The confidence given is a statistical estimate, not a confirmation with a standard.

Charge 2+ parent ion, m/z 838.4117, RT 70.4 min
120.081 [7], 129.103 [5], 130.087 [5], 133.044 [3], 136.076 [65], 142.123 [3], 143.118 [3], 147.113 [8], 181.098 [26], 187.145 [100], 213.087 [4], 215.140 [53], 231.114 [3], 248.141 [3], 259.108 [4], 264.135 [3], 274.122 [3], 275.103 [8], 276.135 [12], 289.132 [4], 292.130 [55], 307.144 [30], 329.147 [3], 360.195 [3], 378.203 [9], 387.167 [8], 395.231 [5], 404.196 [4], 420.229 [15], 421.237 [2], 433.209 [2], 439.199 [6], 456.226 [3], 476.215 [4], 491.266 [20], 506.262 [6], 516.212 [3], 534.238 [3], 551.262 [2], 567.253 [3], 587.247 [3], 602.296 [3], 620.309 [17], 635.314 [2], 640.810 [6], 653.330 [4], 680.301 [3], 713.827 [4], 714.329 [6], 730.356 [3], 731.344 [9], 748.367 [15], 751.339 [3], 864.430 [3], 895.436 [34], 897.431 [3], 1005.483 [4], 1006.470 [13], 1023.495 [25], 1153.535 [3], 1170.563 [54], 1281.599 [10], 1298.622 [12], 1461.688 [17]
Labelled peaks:
mz,ion
147.113,y1 +K
307.144,y2 +C[Carbamidomethyl]
420.229,y3 +L
491.266,y4 +A
620.309,y5 +E
748.367,y6 +Q
895.436,y7 +F
1023.495,y8 +Q
1170.563,y9 +F
1298.622,y10 +Q
1461.688,y11 +Y
731.344,y11++
215.140,b2 +TI
378.203,b3 +Y
506.262,b4 +Q
653.330,b5 +F
129.103,y1-H2O
130.087,y1-NH3
289.132,y2-H2O
602.296,y5-H2O
730.356,y6-H2O
1005.483,y8-H2O
1006.470,y8-NH3
1153.535,y9-NH3
1281.599,y10-NH3
640.810,y10-H2O++
360.195,b3-H2O
187.145,a2
248.141,internal QF-CO
264.135,internal YQ-CO
274.122,internal LC[Carbamidomethyl]
276.135,internal QF
292.130,internal YQ
329.147,internal QEA
404.196,internal QFQ
439.199,internal YQF
476.215,internal FQEA
551.262,internal QFQF
120.081,imm F
133.044,imm C(cam)
136.076,imm Y
Suggested sequence: TIYQFQFQEALC[Carbamidomethyl]K, 99%
Modifications: carbamidomethylation on C12; Error: +0.8 ppm; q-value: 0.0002; Protein: Angiotensin-converting enzyme (ace2, E7F9E5); Residues: 518-530; Taxon: Danio rerio

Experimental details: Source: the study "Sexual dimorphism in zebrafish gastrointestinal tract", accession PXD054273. Origin (species): Danio rerio. Protease for the digest: trypsin. Spectra were recorded on Q Exactive HF using HCD fragmentation.